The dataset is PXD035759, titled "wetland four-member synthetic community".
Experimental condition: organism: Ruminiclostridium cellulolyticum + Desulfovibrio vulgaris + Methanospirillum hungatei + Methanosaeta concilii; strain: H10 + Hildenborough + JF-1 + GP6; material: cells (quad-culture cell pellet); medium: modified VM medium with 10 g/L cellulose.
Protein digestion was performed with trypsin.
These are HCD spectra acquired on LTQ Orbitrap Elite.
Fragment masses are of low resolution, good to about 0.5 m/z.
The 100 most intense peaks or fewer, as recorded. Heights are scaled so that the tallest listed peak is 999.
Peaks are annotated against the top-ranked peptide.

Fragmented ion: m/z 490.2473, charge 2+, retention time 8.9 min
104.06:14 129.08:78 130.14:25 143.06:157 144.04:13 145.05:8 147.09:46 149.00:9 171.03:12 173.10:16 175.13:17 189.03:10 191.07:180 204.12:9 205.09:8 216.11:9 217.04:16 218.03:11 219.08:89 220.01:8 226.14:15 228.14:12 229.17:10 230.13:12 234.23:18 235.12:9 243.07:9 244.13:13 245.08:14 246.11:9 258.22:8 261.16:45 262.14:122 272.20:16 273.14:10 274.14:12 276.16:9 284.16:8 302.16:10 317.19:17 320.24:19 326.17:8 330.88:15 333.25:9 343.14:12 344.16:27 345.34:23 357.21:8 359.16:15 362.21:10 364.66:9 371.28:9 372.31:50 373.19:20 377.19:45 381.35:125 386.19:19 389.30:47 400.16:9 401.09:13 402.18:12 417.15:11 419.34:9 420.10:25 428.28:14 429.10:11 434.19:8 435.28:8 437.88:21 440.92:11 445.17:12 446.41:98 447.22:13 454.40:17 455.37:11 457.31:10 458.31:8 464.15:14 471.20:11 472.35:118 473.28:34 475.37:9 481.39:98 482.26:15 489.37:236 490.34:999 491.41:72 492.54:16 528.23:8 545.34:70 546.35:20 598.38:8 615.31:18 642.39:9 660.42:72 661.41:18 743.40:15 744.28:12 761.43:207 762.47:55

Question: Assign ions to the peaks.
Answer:
147.09 y1+ +K
261.16 y2+ +N
389.30 y3+ +K
545.34 y5+ +GV
660.42 y6+ +D
761.43 y7+ +T
381.35 y7++
219.08 b2+ +SM
320.24 b3+ +T
129.08 y1-H2O+
244.13 y2-NH3+
371.28 y3-H2O+
642.39 y6-H2O+
743.40 y7-H2O+
437.88 y8-H2O++
302.16 b3-H2O+
417.15 b4-H2O+
191.07 a2+
481.39 precursor-H2O++
104.06 M immonium
546.35 y5+ M+1
661.41 y6+ M+1
762.47 y7+ M+1

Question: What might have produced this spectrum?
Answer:
#1 SMTDGVKNK, confident, 99%

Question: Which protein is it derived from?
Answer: Extracellular solute-binding protein family 1 (Ccel_1025, B8I9C7, Ruminiclostridium cellulolyticum), residues 436 to 444.

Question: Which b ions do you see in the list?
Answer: b2 and b3.

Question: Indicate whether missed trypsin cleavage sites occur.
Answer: No cut occurred after K7, so the count is 1.